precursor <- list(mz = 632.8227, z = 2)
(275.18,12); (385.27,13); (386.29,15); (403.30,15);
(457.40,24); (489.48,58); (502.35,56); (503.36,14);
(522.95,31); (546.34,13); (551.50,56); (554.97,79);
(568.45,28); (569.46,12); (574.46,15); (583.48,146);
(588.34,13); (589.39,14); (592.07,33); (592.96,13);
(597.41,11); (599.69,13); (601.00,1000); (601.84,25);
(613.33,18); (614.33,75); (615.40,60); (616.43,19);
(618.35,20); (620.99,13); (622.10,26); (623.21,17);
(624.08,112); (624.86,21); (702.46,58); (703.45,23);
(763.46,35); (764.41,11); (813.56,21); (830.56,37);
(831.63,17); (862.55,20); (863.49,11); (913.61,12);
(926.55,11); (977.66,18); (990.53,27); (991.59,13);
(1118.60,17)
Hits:
  VGMM(+15.99)QAEVQKK, probability 0.95
  VGM(+15.99)MQAEVQKK, probability 0.05
Too few site-determining ions to place the modification firmly.
Mods: oxidation on M4; Elemental formula: C52H93N15O17S2; Calculated mass: 1263.6315 Da; Mass error: -0.5 ppm; Matched intensity: 34%; Order taken from the database: A6-E7
Peak labels (first sequence):
(275.18,12) <unknown>; (385.27,13) <unknown>; (386.29,15) <unknown>; (403.30,15) <unknown>;
(457.40,24) <unknown>; (489.48,58) <y8 2+>; (502.35,56) <y4>; (503.36,14) <y4 iso1>;
(522.95,31) <unknown>; (546.34,13) <unknown>; (551.50,56) <unknown>; (554.97,79) <y9 2+>;
(568.45,28) <unknown>; (569.46,12) <unknown>; (574.46,15) <unknown>; (583.48,146) <y10 2+>;
(588.34,13) <unknown>; (589.39,14) <unknown>; (592.07,33) <unknown>; (592.96,13) <unknown>;
(597.41,11) <unknown>; (599.69,13) <unknown>; (601.00,1000) <unknown>; (601.84,25) <unknown>;
(613.33,18) <unknown>; (614.33,75) <y5-NH3>; (615.40,60) <unknown>; (616.43,19) <unknown>;
(618.35,20) <unknown>; (620.99,13) <unknown>; (622.10,26) <unknown>; (623.21,17) <unknown>;
(624.08,112) <parent-H2O 2+>; (624.86,21) <unknown>; (702.46,58) <y6>; (703.45,23) <y6 iso1>;
(763.46,35) <b7>; (764.41,11) <b7 iso1>; (813.56,21) <y7-NH3>; (830.56,37) <y7>;
(831.63,17) <y7 iso1>; (862.55,20) <b8>; (863.49,11) <b8 iso1>; (913.61,12) <unknown>;
(926.55,11) <unknown>; (977.66,18) <unknown>; (990.53,27) <b9>; (991.59,13) <b9 iso1>;
(1118.60,17) <unknown>

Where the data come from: Experimental condition: run type: fraction series; organism: Methanosaeta and Candidatus Velamenicoccus archaeovorus (enrichment culture); material: cells; medium: methanogenic medium with limonene as carbon source; fraction: gel slice 10. For digestion, trypsin was used. Instrument: LTQ Orbitrap Velos; fragmentation: CID. Expect fragment mass errors of up to 0.5 m/z.